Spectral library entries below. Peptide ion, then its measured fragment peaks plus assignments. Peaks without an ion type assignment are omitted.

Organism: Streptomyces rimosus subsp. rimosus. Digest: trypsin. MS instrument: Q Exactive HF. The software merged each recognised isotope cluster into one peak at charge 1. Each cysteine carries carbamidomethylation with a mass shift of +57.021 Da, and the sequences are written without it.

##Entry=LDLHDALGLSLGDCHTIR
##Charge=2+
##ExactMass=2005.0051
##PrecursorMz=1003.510
# Mass,RelativeIntensity,annotation
251.151,6.8,int. LH
253.093,12.6,int. HD
324.131,5.5,int. HDA
366.178,12.4,int. DLH
437.214,10.3,int. LHDA
451.267,15.3,a4
479.263,14.3,b4
594.290,32.1,b5
637.335,7.9,a6
665.327,43.7,b6
686.341,36.3,y5
778.412,23.4,b7
835.433,15.2,b8
858.390,24.6,y7
948.517,11.1,b9
971.475,16.3,y8
1058.507,51.6,y9
1171.593,19.2,y10
1228.614,100.0,y11
1341.699,44.0,y12
1412.735,47.4,y13
1527.763,59.1,y14
1664.820,30.4,y15
1777.903,21.1,y16
2006.019,73.9,precursor
Probability correct: 0.99

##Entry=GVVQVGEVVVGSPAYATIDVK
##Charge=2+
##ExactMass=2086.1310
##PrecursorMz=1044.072
# Mass,RelativeIntensity,annotation
200.140,10.1,int. VQ-28
228.135,43.0,int. VQ
246.181,9.3,y2
256.166,25.1,b3
286.139,12.8,int. VGE
355.233,10.3,int. VVVG
361.209,9.7,y3
367.198,20.1,b4-17
384.225,28.0,b4
385.207,15.6,int. VGEV
466.266,10.2,b5-17
483.296,14.7,b5
575.346,16.8,y5
646.383,13.1,y6
669.356,22.2,b7
768.428,27.4,b8
809.439,12.9,y7
867.495,11.5,b9
977.532,54.9,y9
1064.568,24.4,y10
1121.586,100.0,y11
1220.656,69.1,y12
1319.722,64.9,y13
1418.787,26.5,y14
1604.856,60.8,y16
1703.924,13.1,y17
Probability correct: 0.99